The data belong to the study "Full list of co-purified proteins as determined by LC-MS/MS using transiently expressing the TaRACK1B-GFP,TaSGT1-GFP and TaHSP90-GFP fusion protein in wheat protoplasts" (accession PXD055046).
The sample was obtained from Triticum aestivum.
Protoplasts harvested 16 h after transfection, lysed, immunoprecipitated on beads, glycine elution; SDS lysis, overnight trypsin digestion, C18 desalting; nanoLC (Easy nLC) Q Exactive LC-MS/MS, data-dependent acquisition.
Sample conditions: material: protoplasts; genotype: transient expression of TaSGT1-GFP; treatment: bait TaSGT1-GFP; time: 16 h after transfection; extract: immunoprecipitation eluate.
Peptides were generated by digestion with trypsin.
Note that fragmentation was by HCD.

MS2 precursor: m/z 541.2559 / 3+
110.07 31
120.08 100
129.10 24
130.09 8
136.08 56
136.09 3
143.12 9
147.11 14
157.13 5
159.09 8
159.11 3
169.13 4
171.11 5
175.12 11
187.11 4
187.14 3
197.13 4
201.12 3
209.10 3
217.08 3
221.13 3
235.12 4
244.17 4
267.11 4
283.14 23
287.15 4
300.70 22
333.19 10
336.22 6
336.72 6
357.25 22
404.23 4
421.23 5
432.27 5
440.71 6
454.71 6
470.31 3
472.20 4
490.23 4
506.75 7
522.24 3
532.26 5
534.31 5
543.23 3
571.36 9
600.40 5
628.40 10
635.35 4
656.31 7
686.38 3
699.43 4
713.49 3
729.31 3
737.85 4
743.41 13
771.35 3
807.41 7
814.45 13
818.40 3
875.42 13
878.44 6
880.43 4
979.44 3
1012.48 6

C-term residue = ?
Lysine, K.

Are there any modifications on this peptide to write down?
No modifications to list.

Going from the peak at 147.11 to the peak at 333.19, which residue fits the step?
A gap of 186.08 fits tryptophan (W), residue mass 186.08.

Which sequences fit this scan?
FYGIEHGGGYHAWK (confidence 0.99)

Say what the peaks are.
147.11: y1
333.19: y2
404.23: y3
818.40: y7
875.42: y8
1012.48: y9
506.75: y9 2+
656.31: y12 2+
737.85: y13 2+
129.10: y1-H2O
130.09: y1-NH3
283.14: a2
143.12: int(GI-CO)
171.11: int(GI)
209.10: int(HA)
267.11: int(EH)
110.07: immonium H
120.08: immonium F
136.08: immonium Y
159.09: immonium W
Apparently also in the isolation window: FRKPVIAGDTLVM(+15.99)R (3+), giving y1 175.12, y3 421.23, b3 432.27, y4 534.31, y5 635.35, y7 807.41, y8 878.44